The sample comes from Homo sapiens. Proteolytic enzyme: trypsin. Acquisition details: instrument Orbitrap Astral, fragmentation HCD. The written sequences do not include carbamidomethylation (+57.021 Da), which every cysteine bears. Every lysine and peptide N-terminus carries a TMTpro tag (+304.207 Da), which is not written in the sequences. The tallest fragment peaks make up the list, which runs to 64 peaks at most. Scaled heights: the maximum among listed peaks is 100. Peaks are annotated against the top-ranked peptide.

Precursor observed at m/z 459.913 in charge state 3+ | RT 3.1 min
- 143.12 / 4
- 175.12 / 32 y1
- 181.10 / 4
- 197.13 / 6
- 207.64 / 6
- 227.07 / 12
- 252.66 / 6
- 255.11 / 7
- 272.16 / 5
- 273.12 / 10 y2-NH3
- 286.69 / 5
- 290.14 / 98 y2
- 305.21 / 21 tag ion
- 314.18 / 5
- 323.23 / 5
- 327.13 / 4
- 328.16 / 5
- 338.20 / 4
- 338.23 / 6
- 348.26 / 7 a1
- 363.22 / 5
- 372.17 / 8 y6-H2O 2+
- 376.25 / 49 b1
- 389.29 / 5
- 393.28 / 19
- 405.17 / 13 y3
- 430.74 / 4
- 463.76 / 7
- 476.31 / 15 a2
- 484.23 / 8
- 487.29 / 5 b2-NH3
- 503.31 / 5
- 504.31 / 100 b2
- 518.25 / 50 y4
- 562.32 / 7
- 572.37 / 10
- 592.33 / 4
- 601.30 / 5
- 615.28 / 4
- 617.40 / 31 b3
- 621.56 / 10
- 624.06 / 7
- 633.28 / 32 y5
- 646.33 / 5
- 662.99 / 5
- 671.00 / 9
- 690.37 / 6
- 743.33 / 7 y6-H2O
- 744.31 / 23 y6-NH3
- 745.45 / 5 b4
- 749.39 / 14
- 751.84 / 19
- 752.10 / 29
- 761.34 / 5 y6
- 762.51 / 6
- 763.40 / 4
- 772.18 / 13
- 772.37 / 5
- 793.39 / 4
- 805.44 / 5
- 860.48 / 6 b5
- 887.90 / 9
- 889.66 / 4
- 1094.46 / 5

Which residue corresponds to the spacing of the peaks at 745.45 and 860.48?
That is a gap of 115.03, so it matches aspartate (D) (residue mass 115.03).

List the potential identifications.
AQLQDLN[Deamidated]DR
Confidence in the match: almost certain, 99%

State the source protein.
Neurofilament light polypeptide (NEFL, P07196), residues 92 to 100.

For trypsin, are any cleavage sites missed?
No site was missed.

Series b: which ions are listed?
b1, b2, b3, b4 and b5.

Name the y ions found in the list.
y1, y2, y3, y4, y5 and y6.